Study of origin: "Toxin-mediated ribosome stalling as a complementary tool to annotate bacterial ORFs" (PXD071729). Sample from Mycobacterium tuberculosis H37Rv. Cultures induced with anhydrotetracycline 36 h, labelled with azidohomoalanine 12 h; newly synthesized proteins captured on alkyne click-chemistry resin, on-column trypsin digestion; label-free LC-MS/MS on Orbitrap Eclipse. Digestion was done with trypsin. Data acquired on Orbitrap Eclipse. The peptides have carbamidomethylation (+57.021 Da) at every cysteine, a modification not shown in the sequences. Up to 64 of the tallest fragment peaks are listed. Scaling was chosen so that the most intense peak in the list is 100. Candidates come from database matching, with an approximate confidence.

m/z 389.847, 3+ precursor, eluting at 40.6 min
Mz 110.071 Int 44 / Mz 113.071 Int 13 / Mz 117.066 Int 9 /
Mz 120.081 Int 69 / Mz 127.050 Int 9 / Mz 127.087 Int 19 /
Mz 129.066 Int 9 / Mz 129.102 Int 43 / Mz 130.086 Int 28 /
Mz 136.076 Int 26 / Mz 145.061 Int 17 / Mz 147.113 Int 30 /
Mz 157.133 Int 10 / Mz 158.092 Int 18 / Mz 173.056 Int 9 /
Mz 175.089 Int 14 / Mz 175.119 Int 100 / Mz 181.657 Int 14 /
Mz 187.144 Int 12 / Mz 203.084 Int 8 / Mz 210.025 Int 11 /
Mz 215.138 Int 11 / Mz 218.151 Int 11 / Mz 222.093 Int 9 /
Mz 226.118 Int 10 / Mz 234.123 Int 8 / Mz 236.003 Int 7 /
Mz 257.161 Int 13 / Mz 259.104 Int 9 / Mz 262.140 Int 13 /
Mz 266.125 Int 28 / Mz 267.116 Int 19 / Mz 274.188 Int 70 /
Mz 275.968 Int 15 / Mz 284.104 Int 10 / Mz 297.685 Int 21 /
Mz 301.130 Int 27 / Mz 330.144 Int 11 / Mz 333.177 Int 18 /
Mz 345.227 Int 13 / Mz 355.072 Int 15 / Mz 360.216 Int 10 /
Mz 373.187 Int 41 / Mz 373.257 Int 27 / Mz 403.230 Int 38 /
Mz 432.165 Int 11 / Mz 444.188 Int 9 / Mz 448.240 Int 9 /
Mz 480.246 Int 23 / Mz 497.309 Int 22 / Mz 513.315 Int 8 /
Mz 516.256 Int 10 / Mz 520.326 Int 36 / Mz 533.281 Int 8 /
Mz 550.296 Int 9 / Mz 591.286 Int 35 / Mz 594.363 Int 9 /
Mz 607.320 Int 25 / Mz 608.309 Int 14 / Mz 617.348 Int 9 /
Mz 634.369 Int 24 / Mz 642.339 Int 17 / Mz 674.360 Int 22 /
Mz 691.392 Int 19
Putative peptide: GAMYHQFADK (very high, 99%)
Modified residues: none
Molecular formula: C52H74N14O15S
Cleavages seen: 7 of 9
Protein match: Probable transcriptional regulatory protein (Rv0078, O53623)
Location: 49-58
Protein's organism: Mycobacterium tuberculosis
Measured neutral mass: 1166.519 Da
Identified fragments: Imm-H (110.071), Imm-F (120.081), b2 (129.066), y1-H2O (129.102), y1-NH3 (130.086), Imm-Y (136.076), y1 (147.113), y2 (262.140), y3 (333.177), y6 2+ (373.187), y4 (480.246), y5 (608.309)